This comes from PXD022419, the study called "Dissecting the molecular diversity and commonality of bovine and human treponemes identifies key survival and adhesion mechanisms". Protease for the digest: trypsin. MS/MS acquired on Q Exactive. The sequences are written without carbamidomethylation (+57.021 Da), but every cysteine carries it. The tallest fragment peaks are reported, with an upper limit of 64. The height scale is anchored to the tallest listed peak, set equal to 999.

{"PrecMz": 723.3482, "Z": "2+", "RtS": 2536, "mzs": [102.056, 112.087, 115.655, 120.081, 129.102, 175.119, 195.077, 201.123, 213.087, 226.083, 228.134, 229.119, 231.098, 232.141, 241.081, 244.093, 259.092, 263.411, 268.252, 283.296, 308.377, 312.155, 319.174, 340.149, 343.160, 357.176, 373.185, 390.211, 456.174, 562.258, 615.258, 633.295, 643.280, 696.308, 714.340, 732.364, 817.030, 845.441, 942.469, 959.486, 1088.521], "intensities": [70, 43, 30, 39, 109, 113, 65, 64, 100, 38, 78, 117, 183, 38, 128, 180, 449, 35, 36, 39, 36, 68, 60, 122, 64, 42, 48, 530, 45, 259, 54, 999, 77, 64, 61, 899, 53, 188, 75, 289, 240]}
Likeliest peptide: EEVENLVAGDASGR [99%]
PTMs: none; Elemental formula: C58H96N18O25; Calculated mass: 1444.6794 Da; Backbone bonds with an ion: 11 of 13; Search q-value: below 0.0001; Neutral mass: 1444.682 Da; Residues whose order the peaks leave open: G9-D10
Ions assigned:
- a1, 102.056
- R-NH3 immonium, 112.087
- y1, 175.119
- internal-EV-CO, 201.123
- internal-EN-H2O, 226.083
- internal-NL, 228.134
- internal-EV, 229.119
- a2, 231.098
- y2, 232.141
- b2-H2O, 241.081
- internal-EN, 244.093
- b2, 259.092
- y3, 319.174
- b3-H2O, 340.149
- internal-VEN, 343.160
- internal-ENL, 357.176
- y4-NH3, 373.185
- y4, 390.211
- y6, 562.258
- y7, 633.295
- b6-H2O, 696.308
- b6, 714.340
- y8, 732.364
- y9, 845.441
- y10-NH3, 942.469
- y10, 959.486
- y11, 1088.521